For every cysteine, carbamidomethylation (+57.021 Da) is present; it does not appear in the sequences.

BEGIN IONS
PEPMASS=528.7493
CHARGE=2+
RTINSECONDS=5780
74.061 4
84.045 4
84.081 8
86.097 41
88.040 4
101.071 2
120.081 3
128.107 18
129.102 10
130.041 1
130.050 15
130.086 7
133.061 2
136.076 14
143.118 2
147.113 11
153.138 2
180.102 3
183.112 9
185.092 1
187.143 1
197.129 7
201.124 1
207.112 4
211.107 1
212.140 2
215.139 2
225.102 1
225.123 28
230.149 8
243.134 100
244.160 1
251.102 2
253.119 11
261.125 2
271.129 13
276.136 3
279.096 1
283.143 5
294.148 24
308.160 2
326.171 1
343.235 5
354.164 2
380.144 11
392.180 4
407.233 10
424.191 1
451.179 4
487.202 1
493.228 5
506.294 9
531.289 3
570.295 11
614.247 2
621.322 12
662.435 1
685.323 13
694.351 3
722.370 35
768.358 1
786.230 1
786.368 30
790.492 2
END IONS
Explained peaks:
ion	m/z
y1+	147.113
y4+	570.295
y5+	685.323
b2+	243.134
b4+	487.202
y1-H2O+	129.102
y1-NH3+	130.086
y4-CH4SO+	506.294
y5-CH4SO+	621.322
b2-H2O+	225.123
b3-H2O+	354.164
a2+	215.139
M(ox)YL internal	424.191
immonium E-H2O	84.045
immonium K-NH3	84.081
immonium L/I	86.097
immonium D	88.040
immonium Y	136.076
First choice: ELEDM(ox)YLK (prob. 0.98)
Modifications: oxidation on M5
Calculated mass: 1055.4845 Da
Matched intensity: 51%
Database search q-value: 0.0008
Protein's organism: Mus musculus
Residues whose order the peaks leave open: E1-L2, M5-L7

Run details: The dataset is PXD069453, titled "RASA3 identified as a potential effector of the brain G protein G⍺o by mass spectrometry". The sample was obtained from Mus musculus. The sample: material: whole brain lysate immunoprecipitate; treatment: anti-Gαo IP, GTPγS; dose: 100 µM nucleotide; extract: gel plug in-gel tryptic digest. Protein digestion was performed with trypsin. The peptides were measured on Q Exactive Plus.